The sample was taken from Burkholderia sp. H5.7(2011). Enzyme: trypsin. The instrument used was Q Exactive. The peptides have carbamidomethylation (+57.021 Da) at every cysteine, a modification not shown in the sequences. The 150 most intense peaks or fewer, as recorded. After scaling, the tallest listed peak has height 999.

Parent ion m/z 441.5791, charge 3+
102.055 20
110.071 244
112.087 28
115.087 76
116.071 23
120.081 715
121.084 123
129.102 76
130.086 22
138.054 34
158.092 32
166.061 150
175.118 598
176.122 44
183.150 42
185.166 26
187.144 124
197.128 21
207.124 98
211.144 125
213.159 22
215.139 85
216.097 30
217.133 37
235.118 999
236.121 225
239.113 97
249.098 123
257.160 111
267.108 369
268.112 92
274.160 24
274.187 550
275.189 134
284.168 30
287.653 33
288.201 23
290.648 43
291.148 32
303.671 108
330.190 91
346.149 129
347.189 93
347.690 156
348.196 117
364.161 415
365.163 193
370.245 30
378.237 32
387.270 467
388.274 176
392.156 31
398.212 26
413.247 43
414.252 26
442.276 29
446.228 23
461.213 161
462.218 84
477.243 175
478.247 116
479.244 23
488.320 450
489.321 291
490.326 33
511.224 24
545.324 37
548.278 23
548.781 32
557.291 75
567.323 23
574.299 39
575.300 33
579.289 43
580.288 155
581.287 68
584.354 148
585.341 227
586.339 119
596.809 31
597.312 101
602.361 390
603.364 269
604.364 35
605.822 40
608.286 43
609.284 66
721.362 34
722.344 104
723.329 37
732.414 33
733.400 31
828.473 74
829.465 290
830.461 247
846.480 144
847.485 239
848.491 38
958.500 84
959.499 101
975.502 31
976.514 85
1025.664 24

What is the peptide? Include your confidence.
IPHEPFNTLVR
Assignment confidence: almost certain, 99%

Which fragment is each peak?
175.118 (y1), 274.187 (y2), 387.270 (y3), 488.320 (y4), 602.361 (y5), 846.480 (y7), 211.144 (b2), 348.196 (b3), 477.243 (b4), 574.299 (b5), 287.653 (b5^2), 721.362 (b6), 158.092 (y1-NH3), 257.160 (y2-NH3), 370.245 (y3-NH3), 584.354 (y5-H2O), 585.341 (y5-NH3), 732.414 (y6-NH3), 828.473 (y7-H2O), 829.465 (y7-NH3), 958.500 (y8-NH3), 548.278 (y9-NH3^2), 596.809 (y10-NH3^2), 330.190 (b3-H2O), 183.150 (a2), 185.166 (internal-LV-CO), 187.144 (internal-TL-CO), 197.128 (internal-TL-H2O), 207.124 (internal-PH-CO), 213.159 (internal-LV), 215.139 (internal-TL), 216.097 (internal-NT), 235.118 (internal-PH), 239.113 (internal-HE-CO), 249.098 (internal-HE-H2O), 267.108 (internal-HE), 346.149 (internal-PHE-H2O), 364.161 (internal-PHE), 461.213 (internal-PHEP), 102.055 (imm(E)), 110.071 (imm(H)), 112.087 (imm(R-NH3)), 120.081 (imm(F)), 121.084 (imm(F) 13C), 176.122 (y1 13C), 236.121 (internal-PH 13C), 268.112 (internal-HE 13C), 275.189 (y2 13C), 365.163 (internal-PHE 13C), 388.274 (y3 13C), 462.218 (internal-PHEP 13C), 478.247 (b4 13C), 489.321 (y4 13C), 490.326 (y4 13C2), 586.339 (y5-NH3 13C), 603.364 (y5 13C), 604.364 (y5 13C2), 830.461 (y7-NH3 13C), 959.499 (y8-NH3 13C)

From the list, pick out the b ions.
b2, b3, b4, b5 and b6.

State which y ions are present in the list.
y1, y2, y3, y4, y5 and y7.

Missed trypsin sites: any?
No site was missed.